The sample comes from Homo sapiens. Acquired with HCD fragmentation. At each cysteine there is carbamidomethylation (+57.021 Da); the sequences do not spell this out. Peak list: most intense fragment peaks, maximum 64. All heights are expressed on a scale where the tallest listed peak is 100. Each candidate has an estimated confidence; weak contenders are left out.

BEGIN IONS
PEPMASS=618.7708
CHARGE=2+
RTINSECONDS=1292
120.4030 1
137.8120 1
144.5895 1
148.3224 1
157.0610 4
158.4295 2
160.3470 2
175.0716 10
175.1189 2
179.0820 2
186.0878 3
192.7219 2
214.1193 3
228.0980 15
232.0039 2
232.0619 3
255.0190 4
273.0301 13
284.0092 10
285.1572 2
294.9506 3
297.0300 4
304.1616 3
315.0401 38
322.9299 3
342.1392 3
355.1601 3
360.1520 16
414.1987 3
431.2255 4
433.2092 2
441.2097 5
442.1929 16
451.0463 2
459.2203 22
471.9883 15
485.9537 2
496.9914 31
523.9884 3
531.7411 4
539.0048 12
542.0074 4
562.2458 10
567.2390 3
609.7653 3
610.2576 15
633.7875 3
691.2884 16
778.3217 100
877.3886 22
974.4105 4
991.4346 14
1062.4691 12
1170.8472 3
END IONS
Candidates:
- SSANVSEEEER - 99%
Organism: Homo sapiens
Measured neutral mass: 1235.527 Da
Residues the ladder does not order: none
Ions assigned:
b(2)-H2O: 157.06
b(2): 175.07
y(1): 175.12
int AN: 186.09
int NV: 214.12
b(3)-H2O: 228.10
int ANV: 285.16
y(2): 304.16
b(4)-H2O: 342.14
b(4): 360.15
a(5): 431.23
y(3): 433.21
b(5)-H2O: 441.21
b(5)-NH3: 442.19
b(5): 459.22
y(9)++: 531.74
y(4): 562.25
prec-H2O++: 609.77
prec-NH3++: 610.26
y(5): 691.29
y(6): 778.32
y(7): 877.39
y(8)-NH3: 974.41
y(8): 991.43
y(9): 1062.47